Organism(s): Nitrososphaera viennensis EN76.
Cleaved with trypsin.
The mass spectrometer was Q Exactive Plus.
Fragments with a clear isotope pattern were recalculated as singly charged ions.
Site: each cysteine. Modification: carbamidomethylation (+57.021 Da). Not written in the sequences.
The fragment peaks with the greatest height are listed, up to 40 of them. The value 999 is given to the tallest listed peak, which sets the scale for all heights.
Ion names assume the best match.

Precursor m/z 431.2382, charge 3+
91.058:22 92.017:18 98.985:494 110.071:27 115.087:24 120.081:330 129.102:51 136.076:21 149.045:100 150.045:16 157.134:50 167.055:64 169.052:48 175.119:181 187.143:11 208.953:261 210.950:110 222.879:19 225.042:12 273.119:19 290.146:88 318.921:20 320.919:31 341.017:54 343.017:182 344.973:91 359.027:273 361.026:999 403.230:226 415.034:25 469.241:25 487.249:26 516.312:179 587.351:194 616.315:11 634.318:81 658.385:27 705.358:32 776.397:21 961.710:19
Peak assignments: 175.119 -> y1 +R, 290.146 -> y2 +D, 403.230 -> y3 +I, 516.312 -> y4 +L, 587.351 -> y5 +A, 658.385 -> y6 +A, 487.249 -> b5, 634.318 -> b6 +F, 705.358 -> b7 +A, 776.397 -> b8 +A, 273.119 -> y2-NH3, 469.241 -> b5-H2O, 616.315 -> b6-H2O, 120.081 -> imm(F)
Match: KSPSSFAALIDR
ID confidence: 99%
Modified residues: none
Calculated monoisotopic mass: 1290.6932 Da
Precursor error: -0.3 ppm
Intensity explained: 32%
Observed mass: 1290.693 Da